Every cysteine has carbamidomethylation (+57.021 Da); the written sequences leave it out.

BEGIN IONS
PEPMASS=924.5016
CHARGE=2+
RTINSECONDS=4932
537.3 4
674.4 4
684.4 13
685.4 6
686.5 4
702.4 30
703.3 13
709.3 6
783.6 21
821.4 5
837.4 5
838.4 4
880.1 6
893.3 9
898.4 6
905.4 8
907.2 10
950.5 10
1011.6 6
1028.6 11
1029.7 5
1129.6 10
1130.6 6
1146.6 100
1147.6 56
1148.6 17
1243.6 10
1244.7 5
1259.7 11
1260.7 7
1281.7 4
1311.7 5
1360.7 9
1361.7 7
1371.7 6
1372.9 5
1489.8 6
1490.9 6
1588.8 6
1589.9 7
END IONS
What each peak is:
537.3 y4
709.3 y6 +GD
837.4 y7 +Q
950.5 y8 +I
1146.6 y10 +PV
1259.7 y11 +L
1360.7 y12 +T
1489.8 y13 +E
702.4 b6
898.4 b8 +PV
1011.6 b9 +I
1311.7 b12 +QGD
1129.6 y10-NH3
684.4 b6-H2O
674.4 a6
703.3 b6 iso1
1130.6 y10-NH3 iso1
1147.6 y10 iso1
1260.7 y11 iso1
1361.7 y12 iso1
1490.9 y13 iso1
Peptide: MKVETLPVIQGDYNLK 99%
Modified residues: none
Elemental formula: C83H138N20O25S
Theoretical neutral mass: 1846.9863 Da
Precursor mass error: +1.3 ppm
Intensity explained: 68%
Taxon: Thermaerobacillus caldiproteolyticus

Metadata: The sample under study is from Thermaerobacillus caldiproteolyticus. Experimental condition: strain: 1A02591; material: culture supernatant (secretome); medium: casein medium (0.3% casein, 0.2% yeast extract, artificial seawater, pH 7.5); time: 12 h growth at 55°C; extract: TCA/acetone precipitated proteins, trypsin digest; genome: JAEILW000000000. Cleaved with trypsin. Instrument and fragmentation method: LTQ Orbitrap Elite, CID. Fragment m/z values are accurate only to about 0.5.